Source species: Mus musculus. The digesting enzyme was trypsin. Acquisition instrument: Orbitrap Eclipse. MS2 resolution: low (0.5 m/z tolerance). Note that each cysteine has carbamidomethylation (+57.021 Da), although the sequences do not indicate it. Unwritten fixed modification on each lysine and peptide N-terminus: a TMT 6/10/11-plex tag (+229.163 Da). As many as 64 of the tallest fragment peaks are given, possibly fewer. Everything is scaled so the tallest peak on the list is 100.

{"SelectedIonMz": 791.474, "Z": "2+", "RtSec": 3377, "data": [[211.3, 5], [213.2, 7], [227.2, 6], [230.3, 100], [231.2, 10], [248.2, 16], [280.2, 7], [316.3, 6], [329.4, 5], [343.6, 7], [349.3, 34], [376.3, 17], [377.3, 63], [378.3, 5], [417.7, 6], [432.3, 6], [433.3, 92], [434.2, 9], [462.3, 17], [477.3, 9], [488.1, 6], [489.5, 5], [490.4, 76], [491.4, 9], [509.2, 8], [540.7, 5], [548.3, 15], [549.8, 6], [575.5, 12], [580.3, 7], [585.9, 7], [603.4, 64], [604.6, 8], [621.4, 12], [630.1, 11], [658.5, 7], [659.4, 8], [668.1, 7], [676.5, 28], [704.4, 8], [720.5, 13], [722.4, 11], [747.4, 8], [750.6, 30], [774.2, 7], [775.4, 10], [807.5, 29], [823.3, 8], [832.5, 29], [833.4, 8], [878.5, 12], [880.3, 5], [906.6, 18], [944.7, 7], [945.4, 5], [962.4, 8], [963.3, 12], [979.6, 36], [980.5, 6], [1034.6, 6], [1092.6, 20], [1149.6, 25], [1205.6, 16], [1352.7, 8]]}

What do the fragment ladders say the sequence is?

Precursor (2+) at m/z 791.474: neutral mass 1580.933 Da.

Here is the y series, read from the C-terminus and starting from water plus a proton (19.018):
y1 376.3: +357.3 = K(+229.16)
y2 433.3: +57.0 = G
y3 548.3: +115.0 = D
y4 676.5: +128.2 = Q
y5 775.4: +98.9 = V
y6 832.5: +57.1 = G
y7 979.6: +147.1 = F
y8 1092.6: +113.0 = L/I
y9 1205.6: +113.0 = L/I
How far from the last y ion to MH+? 376.3 = F with the terminal +229.16

b ladder from the N-terminus, baseline proton = 1.007:
b1 377.3: +376.3 = F with the terminal +229.16
b3 603.4: +226.1 = a gap consistent with E + P, or L/I + L/I
b4 750.6: +147.2 = F
b5 807.5: +56.9 = G
b6 906.6: +99.1 = V
b7 1034.6: +128.0 = Q
b8 1149.6: +115.0 = D
From the last b ion to the whole peptide (MH+ - H2O): 414.3 = a gap consistent with G + K(+229.16)

Match: FLLFGVQDGK, calculated mass 1580.933 Da. Note that the steps do not separate L from I.

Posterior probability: 0.99
Peaks accounted for: 376.3 = y1; 433.3 = y2; 548.3 = y3; 676.5 = y4; 775.4 = y5; 832.5 = y6; 979.6 = y7; 1092.6 = y8; 1205.6 = y9; 377.3 = b1; 603.4 = b3; 750.6 = b4; 807.5 = b5; 906.6 = b6; 1034.6 = b7; 1149.6 = b8; 658.5 = y4-H2O; 659.4 = y4-NH3; 349.3 = a1; 462.3 = a2; 575.5 = a3; 722.4 = a4; 878.5 = a6; 490.4 = b2 or y7^2; 378.3 = b1 13C; 434.2 = y2 13C; 604.6 = b3 13C; 833.4 = y6 13C; 980.5 = y7 13C